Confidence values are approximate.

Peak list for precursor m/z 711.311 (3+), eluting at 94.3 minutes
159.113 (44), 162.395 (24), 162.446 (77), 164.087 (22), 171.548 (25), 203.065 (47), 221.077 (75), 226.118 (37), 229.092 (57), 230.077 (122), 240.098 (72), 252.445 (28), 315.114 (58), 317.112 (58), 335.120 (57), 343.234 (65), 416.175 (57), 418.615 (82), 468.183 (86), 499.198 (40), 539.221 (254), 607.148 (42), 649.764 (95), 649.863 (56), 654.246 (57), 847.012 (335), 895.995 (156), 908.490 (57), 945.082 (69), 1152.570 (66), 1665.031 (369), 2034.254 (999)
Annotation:
y2 221.077
y3 335.120
b2 240.098
b5 468.183
b6 539.221
b7 654.246
y2-H2O 203.065
y3-H2O 317.112
y4-H2O 416.175
int. GGN 229.092
Best candidate: [-17.0265]-QQGGNADLENKVENMSVNDS, probability 90%
Molecular formula: C84H134N26O37S; Matched intensity: 22%; Cleavages seen: 6 of 19; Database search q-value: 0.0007; Order not shown by the fragments: Q1-Q2, G3-N5, L8-V17, D19-S20

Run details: Sample source (organism): Carassius carassius. Experimental condition: material: brain; extract: phosphopeptides (TiO2 enrichment). enzyme=trypsin. Mass spectrometer: Q Exactive.